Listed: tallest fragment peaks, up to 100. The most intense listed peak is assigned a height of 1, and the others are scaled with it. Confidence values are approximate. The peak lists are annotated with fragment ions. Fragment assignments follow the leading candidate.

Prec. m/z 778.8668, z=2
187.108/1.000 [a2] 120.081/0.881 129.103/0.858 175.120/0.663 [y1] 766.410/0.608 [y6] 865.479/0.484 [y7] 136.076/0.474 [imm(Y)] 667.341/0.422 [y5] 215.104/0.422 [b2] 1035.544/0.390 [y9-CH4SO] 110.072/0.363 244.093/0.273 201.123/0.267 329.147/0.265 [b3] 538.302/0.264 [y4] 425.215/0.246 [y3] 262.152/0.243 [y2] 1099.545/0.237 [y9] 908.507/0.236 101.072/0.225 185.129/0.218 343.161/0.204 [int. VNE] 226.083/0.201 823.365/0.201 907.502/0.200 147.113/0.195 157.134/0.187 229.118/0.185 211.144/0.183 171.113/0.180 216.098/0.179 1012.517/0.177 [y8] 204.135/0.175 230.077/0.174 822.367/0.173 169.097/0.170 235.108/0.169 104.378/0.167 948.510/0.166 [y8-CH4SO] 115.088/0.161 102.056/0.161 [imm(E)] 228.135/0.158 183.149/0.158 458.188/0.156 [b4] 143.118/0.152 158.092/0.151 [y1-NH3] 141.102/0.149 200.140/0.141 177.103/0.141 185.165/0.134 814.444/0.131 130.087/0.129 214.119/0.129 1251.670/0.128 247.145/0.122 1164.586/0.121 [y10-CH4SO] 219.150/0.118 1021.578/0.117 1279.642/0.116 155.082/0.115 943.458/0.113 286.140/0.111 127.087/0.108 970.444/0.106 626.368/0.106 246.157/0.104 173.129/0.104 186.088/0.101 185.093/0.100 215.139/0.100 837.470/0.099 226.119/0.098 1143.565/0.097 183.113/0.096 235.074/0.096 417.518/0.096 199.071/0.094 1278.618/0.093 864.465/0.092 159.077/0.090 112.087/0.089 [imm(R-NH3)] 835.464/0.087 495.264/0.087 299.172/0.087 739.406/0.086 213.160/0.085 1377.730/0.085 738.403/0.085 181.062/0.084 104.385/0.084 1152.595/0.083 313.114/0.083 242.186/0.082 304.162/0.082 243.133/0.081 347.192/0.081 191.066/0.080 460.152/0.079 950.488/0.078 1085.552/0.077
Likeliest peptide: DVNESM(+15.99)VVELYSR (99%)
Mods: oxidation on M6 | Formula: C65H105N17O25S | Theoretical neutral mass: 1555.7188 Da | Precursor mass error: +0.1 ppm | Cleavages seen: 11 of 12 | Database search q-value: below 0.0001 | Protein match: Small ribosomal subunit protein uS4 (rpsD, P0A4C6) | Protein's organism: Bordetella bronchiseptica | Precursor neutral mass: 1555.719 Da | Order not fixed by the main ion series: D1-V2

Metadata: The specimen is from Bordetella bronchiseptica. Sample details: material: cells; medium: Stainer-Scholte medium. Digested with trypsin. Run on Q Exactive.